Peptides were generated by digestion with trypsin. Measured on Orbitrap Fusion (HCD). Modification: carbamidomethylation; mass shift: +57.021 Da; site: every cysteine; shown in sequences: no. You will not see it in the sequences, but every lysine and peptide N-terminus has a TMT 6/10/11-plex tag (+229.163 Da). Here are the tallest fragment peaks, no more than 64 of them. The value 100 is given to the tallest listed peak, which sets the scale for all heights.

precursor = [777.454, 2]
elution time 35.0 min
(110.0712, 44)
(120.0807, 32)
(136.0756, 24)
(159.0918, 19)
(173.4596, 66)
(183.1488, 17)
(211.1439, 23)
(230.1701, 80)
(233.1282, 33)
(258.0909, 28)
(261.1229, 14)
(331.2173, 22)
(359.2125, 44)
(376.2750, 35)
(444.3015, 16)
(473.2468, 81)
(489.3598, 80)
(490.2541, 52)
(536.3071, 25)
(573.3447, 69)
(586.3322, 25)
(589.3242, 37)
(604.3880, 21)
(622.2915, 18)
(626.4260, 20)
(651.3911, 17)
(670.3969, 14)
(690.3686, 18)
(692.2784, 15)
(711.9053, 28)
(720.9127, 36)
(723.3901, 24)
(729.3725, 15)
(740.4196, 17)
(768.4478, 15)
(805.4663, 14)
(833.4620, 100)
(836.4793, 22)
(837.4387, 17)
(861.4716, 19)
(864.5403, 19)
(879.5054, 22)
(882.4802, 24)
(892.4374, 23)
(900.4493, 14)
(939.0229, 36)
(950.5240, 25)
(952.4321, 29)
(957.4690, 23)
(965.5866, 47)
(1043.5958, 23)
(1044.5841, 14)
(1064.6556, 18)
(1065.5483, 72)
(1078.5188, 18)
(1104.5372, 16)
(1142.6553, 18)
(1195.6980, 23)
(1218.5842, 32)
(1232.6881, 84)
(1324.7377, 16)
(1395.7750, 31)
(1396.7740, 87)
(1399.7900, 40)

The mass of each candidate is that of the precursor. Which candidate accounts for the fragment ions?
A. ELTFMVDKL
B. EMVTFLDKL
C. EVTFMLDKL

B, that is, EMVTFLDKL. b and y ions with a match: 8 for A, 14 for B and 8 for C.

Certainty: 99%
Matched peaks: 489.3598 y2, 604.3880 y3, 864.5403 y5, 965.5866 y6, 1064.6556 y7, 1195.6980 y8, 359.2125 b1, 490.2541 b2, 589.3242 b3, 690.3686 b4, 837.4387 b5, 950.5240 b6, 1065.5483 b7, 711.9053 b8++, 331.2173 a1, 768.4478 prec-H2O++, 120.0807 immonium F, 230.1701 intact tag